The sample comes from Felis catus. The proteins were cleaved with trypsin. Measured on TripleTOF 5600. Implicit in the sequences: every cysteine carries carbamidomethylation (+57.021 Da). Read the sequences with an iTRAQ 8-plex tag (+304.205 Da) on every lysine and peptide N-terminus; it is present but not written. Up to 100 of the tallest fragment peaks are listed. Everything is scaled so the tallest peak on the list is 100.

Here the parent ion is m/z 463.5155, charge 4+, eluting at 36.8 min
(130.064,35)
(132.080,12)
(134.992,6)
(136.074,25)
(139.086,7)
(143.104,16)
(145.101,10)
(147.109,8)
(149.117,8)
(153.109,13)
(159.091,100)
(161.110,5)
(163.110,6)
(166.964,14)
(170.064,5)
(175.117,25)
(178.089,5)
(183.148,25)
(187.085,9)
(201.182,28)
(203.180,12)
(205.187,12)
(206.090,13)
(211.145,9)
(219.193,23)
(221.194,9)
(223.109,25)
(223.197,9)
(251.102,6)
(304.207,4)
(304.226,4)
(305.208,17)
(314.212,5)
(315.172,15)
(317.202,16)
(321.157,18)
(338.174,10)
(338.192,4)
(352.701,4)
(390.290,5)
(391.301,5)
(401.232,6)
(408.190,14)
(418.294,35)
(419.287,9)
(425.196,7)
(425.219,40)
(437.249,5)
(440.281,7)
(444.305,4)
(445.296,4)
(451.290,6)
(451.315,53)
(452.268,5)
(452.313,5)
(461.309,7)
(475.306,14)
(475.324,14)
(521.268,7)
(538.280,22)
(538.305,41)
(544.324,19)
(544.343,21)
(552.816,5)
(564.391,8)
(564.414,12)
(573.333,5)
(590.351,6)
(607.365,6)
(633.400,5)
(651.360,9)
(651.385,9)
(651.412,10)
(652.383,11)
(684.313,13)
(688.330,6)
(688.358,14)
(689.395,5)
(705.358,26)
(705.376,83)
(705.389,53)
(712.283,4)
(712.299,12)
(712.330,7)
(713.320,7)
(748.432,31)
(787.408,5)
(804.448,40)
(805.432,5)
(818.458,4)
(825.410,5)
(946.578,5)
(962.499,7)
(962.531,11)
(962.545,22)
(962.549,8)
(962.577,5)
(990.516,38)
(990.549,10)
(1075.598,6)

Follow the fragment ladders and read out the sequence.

The precursor appears at m/z 463.5155 with charge 4+; its neutral mass is 1850.033 Da.

y series read C-terminus first; origin at water plus a proton (19.018):
y1 175.117: +156.099 = R
y3 425.219: +250.102 = possibly S + Y (order not shown)
y4 538.305: +113.086 = L/I
y5 651.385: +113.080 = L/I
y6 748.432: +97.047 = P
The last y ion falls 1102.61 short of MH+, which corresponds to a gap that this step does not resolve

b series | from N-terminus | start H+ (1.007):
b1 461.309: +460.302 = R with the terminal +304.21
b2 590.351: +129.042 = E
b3 705.389: +115.038 = D
b4 804.448: +99.059 = V
b5 990.516: +186.068 = W

Across the two ladders, b 990.516 to the complement of y 748.432: 113.10 = L/I

The steps fix REDVWLPLL<250.102>R, where a mass stands for residues that they leave open. I and L are not distinguished.

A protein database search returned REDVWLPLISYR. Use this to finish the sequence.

SY weighs 250.095, for the gap of 250.102.
Total: 1850.036 Da calculated, 1850.033 Da from the precursor.

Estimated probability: 99%
Fragment ions:
immonium Y	136.074
immonium W	159.091
y1	175.117
intact tag	305.208
y2-NH3	321.157
y3-NH3	408.190
y3	425.219
b1	461.309
y4-NH3	521.268
y4	538.305
b2-NH3	573.333
b2	590.351
y5	651.385
b3-NH3	688.358
b3	705.389
y6	748.432
b4	804.448
a5	962.531
b5	990.516